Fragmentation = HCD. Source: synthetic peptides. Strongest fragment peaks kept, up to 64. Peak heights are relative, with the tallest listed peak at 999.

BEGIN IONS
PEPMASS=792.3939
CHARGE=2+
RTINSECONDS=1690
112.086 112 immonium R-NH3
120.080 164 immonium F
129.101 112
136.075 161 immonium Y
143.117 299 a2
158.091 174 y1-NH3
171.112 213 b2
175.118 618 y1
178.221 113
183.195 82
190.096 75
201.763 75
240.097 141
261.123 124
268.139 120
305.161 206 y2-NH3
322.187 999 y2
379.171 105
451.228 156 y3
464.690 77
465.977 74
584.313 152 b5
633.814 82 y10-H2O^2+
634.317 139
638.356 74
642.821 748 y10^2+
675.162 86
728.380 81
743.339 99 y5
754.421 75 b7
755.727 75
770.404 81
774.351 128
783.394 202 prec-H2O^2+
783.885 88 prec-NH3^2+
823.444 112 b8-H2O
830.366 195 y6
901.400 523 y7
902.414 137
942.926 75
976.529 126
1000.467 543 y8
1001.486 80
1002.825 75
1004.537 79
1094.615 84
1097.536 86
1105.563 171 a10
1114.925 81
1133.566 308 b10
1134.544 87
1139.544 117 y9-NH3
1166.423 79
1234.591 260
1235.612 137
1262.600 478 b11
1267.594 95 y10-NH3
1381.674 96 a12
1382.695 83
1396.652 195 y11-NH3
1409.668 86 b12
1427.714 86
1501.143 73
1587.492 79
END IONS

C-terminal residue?
Arginine, symbol R.

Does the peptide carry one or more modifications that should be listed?
Nope.

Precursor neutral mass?
From (m/z − 1.00728) × 2 we get 1582.773 Da.

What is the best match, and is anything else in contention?
AVEQRVASYEEFR - 99%